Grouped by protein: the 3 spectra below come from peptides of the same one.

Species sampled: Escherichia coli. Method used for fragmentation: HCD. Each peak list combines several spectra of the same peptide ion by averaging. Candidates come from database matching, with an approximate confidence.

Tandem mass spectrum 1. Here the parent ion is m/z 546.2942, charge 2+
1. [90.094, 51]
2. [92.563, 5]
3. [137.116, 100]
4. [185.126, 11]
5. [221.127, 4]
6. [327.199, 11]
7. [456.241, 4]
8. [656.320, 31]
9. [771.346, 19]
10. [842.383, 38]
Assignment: IK[+8.0142]ADAEEAAR[+10.0083]
Estimated probability: 99%
Annotation: 185.126 -> y1, 327.199 -> y3, 456.241 -> y4, 656.320 -> y6, 771.346 -> y7, 842.383 -> y8

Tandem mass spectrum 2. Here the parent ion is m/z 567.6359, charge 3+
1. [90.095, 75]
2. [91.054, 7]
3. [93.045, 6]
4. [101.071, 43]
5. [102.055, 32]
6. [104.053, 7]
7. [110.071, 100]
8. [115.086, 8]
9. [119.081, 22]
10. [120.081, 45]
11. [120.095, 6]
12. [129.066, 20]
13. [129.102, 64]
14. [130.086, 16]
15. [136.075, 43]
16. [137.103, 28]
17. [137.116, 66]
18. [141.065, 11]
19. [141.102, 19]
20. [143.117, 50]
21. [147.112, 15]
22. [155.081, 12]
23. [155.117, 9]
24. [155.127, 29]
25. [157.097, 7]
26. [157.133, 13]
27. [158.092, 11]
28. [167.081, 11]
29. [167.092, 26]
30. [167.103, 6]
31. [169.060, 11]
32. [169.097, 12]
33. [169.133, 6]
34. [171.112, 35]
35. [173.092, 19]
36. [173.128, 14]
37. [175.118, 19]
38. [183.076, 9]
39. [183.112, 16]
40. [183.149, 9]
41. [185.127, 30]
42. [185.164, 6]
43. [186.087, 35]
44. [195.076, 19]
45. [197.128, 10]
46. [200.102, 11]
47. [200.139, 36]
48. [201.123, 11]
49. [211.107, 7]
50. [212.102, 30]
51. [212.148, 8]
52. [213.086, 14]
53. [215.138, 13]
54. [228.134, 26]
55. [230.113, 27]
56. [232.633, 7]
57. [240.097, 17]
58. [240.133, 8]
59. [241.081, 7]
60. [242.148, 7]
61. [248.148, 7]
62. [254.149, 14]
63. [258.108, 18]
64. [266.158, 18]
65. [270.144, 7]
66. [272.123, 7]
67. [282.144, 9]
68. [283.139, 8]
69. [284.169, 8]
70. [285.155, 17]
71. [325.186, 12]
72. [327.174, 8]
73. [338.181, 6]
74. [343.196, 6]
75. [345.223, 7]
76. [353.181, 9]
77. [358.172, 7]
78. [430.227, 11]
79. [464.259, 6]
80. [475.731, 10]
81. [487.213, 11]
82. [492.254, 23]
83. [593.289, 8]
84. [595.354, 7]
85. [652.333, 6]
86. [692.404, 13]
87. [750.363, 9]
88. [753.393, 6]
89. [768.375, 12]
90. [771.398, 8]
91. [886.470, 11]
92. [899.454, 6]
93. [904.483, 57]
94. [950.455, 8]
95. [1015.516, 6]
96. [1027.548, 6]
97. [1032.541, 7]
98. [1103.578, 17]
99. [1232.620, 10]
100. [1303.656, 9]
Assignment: VANLAEAQPDR[+10.0083]EIEK[+8.0142]
Estimated probability: 99%
Annotation: 101.071 -> immonium Q, 102.055 -> immonium E, 137.116 -> y1-H2O, 143.117 -> a2, 155.127 -> y1, 171.112 -> b2, 266.158 -> y2-H2O, 284.169 -> y2, 285.155 -> b3, 652.333 -> y11++, 692.404 -> y5, 886.470 -> y7-H2O, 904.483 -> y7, 1015.516 -> y8-NH3, 1032.541 -> y8, 1103.578 -> y9, 1232.620 -> y10, 1303.656 -> y11

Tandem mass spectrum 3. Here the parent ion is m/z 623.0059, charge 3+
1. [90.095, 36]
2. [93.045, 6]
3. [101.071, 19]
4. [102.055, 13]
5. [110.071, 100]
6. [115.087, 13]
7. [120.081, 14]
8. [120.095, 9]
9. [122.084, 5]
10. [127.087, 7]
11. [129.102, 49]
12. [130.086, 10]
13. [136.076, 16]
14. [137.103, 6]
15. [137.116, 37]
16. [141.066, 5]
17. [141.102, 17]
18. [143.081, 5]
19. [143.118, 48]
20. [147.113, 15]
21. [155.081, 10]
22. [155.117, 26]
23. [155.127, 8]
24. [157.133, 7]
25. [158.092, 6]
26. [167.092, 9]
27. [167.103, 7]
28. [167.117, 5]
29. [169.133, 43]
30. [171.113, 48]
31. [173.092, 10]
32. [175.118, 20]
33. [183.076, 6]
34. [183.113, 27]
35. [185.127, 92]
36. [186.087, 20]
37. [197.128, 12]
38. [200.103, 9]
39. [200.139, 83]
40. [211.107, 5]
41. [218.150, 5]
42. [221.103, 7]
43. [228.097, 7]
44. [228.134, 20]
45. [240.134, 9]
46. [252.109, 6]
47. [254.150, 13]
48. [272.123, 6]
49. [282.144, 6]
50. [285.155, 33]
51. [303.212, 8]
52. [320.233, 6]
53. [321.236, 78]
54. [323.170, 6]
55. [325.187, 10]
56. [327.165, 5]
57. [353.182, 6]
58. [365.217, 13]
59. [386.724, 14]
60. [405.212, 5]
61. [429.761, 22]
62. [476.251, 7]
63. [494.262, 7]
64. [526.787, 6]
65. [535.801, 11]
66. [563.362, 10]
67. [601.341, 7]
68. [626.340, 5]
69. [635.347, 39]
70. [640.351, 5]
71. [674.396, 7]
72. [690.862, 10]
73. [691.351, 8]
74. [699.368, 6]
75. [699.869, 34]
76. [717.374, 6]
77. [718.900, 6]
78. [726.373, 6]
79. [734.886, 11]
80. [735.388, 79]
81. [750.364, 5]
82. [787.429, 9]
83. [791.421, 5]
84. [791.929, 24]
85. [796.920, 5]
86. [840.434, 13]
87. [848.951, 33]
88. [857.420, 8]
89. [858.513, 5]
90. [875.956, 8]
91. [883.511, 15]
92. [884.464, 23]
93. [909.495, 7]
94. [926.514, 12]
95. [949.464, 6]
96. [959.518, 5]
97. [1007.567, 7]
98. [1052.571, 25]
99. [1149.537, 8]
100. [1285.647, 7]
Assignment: VANLAEAQPDR[+28.0313]EIEKR
Estimated probability: 95%
Annotation: 101.071 -> immonium Q, 102.055 -> immonium E, 143.118 -> a2, 158.092 -> y1-NH3, 171.113 -> b2, 175.118 -> y1, 272.123 -> int. AEA, 285.155 -> b3, 303.212 -> y2, 429.761 -> y6++, 535.801 -> y8++, 626.340 -> y10-H2O++, 635.347 -> y10++, 690.862 -> y11-H2O++, 691.351 -> y11-NH3++, 699.869 -> y11++, 735.388 -> y12++, 791.929 -> y13++, 840.434 -> y14-NH3++, 848.951 -> y14++, 858.513 -> y6, 875.956 -> y15-NH3++, 884.464 -> y15++

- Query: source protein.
  Glycine--tRNA ligase beta subunit (glyS, P00961).

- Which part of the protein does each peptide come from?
  VANLAEAQPDREIEK (58-72), VANLAEAQPDREIEKR (58-73), IKADAEEAAR (226-235).

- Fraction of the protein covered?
  They cover 4% of the protein, 26 of its 689 residues.